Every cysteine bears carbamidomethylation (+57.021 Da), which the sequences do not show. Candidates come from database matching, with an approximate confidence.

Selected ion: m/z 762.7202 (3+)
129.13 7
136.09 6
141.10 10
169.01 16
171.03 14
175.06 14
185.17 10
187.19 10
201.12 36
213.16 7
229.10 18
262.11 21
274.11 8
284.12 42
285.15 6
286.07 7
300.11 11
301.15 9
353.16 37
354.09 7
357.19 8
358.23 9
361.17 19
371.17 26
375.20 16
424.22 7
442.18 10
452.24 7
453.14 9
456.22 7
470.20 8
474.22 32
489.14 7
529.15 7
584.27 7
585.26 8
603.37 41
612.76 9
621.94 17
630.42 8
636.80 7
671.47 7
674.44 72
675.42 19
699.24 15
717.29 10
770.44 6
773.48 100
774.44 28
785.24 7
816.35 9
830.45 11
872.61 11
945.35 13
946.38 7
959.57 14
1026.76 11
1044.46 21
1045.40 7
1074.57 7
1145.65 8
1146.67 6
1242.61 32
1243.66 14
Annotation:
- y1 +R, 175.06
- y2 +S, 262.11
- y3 +L, 375.20
- y5 +EV, 603.37
- y6 +A, 674.44
- y7 +V, 773.48
- y8 +V, 872.61
- y9 +S, 959.57
- y10 +D, 1074.57
- y11 +A, 1145.65
- y12 +P, 1242.61
- y12++, 621.94
- y13++ +V, 671.47
- b2 +DL, 229.10
- b7, 717.29
- b8 +I, 830.45
- b9 +D, 945.35
- b10 +V, 1044.46
- y3-H2O, 357.19
- y3-NH3, 358.23
- y5-H2O, 585.26
- b7-H2O, 699.24
- a2, 201.12
- b5 or y4, 474.22
- y6 13C, 675.42
- y7 13C, 774.44
- b9 13C, 946.38
- b10 13C, 1045.40
- y11 13C, 1146.67
- y12 13C, 1243.66
Interpretation: DLSTGDQIDVPADSVVAEVLSR, probability 99%
Calculated mass: 2285.1387 Da
Share of listed intensity explained: 62%
Backbone bonds with an ion: 15 of 21
Protein's organism: Mycolicibacterium smegmatis
Neutral mass: 2285.139 Da
Order not shown by the fragments: D1-L2, S3-Q7, E18-V19

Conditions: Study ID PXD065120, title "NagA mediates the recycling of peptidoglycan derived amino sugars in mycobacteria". The specimen is from Mycolicibacterium smegmatis. Sample details: material: whole cells; medium: Middlebrook 7H9; time: mid-exponential phase (OD600 0.8); genotype: nagA deletion mutant. Proteolysis: trypsin. Instrument for these spectra: Orbitrap Fusion. Fragment tolerance: 0.5 m/z.